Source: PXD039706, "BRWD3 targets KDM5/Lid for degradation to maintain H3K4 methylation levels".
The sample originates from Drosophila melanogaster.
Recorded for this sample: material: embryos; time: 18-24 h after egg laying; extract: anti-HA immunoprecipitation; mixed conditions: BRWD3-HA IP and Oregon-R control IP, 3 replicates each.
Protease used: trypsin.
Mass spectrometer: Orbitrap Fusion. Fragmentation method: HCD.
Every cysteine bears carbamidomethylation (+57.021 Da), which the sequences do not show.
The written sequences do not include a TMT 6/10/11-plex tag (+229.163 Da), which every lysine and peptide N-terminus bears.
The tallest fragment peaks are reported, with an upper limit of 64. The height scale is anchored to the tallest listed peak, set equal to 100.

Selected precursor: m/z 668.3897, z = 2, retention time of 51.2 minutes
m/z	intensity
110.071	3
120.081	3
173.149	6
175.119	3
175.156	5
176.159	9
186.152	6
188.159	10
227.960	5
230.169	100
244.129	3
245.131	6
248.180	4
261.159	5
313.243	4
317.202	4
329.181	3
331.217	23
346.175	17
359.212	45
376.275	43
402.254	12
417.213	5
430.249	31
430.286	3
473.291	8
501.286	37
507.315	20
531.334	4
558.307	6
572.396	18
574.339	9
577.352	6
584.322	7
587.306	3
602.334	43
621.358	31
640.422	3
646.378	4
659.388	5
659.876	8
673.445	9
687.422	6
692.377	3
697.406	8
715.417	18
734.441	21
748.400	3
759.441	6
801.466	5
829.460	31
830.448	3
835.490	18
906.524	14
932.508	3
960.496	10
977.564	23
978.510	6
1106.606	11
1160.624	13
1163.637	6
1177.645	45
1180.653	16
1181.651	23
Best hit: EAATLNMK [99%]
Formula: C52[13C]8H104N12[15N]2O17S | Error: +1.1 ppm | Share of listed intensity explained: 67% | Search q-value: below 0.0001 | Observed mass: 1334.765 Da | Order taken from the database: none
Fragment assignments:
110.071	3	n/a
120.081	3	n/a
173.149	6	n/a
175.119	3	n/a
175.156	5	n/a
176.159	9	n/a
186.152	6	n/a
188.159	10	n/a
227.960	5	n/a
230.169	100	whole tag
244.129	3	int. AAT
245.131	6	n/a
248.180	4	n/a
261.159	5	n/a
313.243	4	n/a
317.202	4	n/a
329.181	3	int. TLN
331.217	23	a1
346.175	17	n/a
359.212	45	b1
376.275	43	y1
402.254	12	a2
417.213	5	n/a
430.249	31	b2
430.286	3	n/a
473.291	8	a3
501.286	37	b3
507.315	20	y2
531.334	4	n/a
558.307	6	n/a
572.396	18	n/a
574.339	9	a4
577.352	6	n/a
584.322	7	b4-H2O
587.306	3	n/a
602.334	43	b4
621.358	31	y3
640.422	3	n/a
646.378	4	n/a
659.388	5	p-H2O(2+)
659.876	8	p-NH3(2+)
673.445	9	n/a
687.422	6	a5
692.377	3	n/a
697.406	8	b5-H2O
715.417	18	b5
734.441	21	y4
748.400	3	n/a
759.441	6	n/a
801.466	5	a6
829.460	31	b6
830.448	3	n/a
835.490	18	y5
906.524	14	y6
932.508	3	a7
960.496	10	b7
977.564	23	y7
978.510	6	n/a
1106.606	11	n/a
1160.624	13	n/a
1163.637	6	n/a
1177.645	45	n/a
1180.653	16	n/a
1181.651	23	n/a